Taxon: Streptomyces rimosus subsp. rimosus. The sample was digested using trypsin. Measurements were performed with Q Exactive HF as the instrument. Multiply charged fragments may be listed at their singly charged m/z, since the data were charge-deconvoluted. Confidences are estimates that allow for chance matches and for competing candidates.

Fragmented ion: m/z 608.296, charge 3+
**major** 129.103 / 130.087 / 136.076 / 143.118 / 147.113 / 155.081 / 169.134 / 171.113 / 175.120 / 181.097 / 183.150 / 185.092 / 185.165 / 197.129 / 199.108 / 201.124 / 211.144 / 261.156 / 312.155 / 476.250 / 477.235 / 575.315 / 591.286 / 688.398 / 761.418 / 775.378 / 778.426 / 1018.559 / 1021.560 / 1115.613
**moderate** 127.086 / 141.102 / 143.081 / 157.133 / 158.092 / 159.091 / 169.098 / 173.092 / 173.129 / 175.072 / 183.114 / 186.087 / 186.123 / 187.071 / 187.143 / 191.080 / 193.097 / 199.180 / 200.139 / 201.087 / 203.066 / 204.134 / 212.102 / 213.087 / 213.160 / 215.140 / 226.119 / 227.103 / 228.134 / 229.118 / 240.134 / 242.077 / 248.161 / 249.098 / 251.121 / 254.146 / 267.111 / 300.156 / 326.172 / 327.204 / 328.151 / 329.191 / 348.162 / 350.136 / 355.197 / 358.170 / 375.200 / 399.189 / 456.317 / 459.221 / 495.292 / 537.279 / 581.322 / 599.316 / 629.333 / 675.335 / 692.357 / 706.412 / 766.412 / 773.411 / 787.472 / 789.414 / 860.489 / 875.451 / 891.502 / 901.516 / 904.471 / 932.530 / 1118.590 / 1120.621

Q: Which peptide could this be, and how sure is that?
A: DSGYEVEAANVLVTNGGK
Conf.: 0.99

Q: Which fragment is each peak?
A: 147.113 is y1, 204.134 is y2, 261.156 is y3, 375.200 is y4, 476.250 is y5, 575.315 is y6, 688.398 is y7, 787.472 is y8, 901.516 is y9, 203.066 is b2, 129.103 is y1-H2O, 130.087 is y1-NH3, 186.123 is y2-H2O, 358.170 is y4-NH3, 459.221 is y5-NH3, 692.357 is y14-NH3²⁺, 773.411 is y15-H2O²⁺, 242.077 is b3-H2O, 175.072 is a2, 300.156 is int VEA, 327.204 is int NVL, 350.136 is int GYE, 136.076 is imm Y

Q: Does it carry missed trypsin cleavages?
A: None present.

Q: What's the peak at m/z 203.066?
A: The signal at m/z 203.066 is annotated b2: the first 2 residues (DS), charge 1+.

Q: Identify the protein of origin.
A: Aminotransferase (SRIMR7_22210, A0ABY3Z8T3), residues 99 to 116.